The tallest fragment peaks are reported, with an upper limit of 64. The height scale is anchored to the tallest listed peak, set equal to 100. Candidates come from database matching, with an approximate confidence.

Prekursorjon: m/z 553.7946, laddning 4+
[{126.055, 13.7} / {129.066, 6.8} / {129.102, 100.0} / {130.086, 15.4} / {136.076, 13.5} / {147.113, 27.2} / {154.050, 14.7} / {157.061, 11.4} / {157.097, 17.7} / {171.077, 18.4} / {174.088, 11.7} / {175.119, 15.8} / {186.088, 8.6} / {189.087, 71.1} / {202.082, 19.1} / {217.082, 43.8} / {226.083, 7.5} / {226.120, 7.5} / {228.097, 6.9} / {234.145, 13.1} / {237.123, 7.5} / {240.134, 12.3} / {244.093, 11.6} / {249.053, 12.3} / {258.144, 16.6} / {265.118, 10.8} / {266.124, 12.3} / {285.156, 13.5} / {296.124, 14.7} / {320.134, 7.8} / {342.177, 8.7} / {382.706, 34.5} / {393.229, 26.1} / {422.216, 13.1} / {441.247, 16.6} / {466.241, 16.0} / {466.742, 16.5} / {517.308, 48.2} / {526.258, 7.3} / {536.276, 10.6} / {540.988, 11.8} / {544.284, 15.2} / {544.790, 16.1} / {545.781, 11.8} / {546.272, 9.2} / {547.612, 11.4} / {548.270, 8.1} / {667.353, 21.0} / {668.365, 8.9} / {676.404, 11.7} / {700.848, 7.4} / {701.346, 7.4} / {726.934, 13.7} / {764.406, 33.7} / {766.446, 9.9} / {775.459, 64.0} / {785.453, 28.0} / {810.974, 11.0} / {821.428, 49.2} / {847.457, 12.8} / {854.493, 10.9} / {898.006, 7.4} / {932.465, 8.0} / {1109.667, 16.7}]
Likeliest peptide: SENSSSAPTGGKPVKPGAAAALSK 0.90
Formula: C93H158N28O34
Precursor error: -0.1 ppm
Share of listed intensity explained: 49%
Observed mass: 2211.149 Da
Order not fixed by the main ion series: S1-E2, N3-S4, G10-K12, P13-K15, P16-L22
What each peak is: [(129.102, "y1-H2O"), (130.086, "y1-NH3"), (147.113, "y1"), (189.087, "a2"), (217.082, "b2"), (226.120, "int(PGA)"), (234.145, "y2"), (285.156, "int(AAAA)"), (393.229, "y9^2"), (441.247, "int(PTGGK)"), (517.308, "y17^3"), (540.988, "y18^3"), (676.404, "y15^2"), (726.934, "y16^2"), (766.446, "y17-H2O^2"), (775.459, "y17^2"), (785.453, "y9"), (810.974, "y18^2"), (854.493, "y19^2"), (898.006, "y20^2"), (1109.667, "y12")]

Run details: Experimental condition: strain: H9c2. Digestion: trypsin. The peptide ions were fragmented by HCD.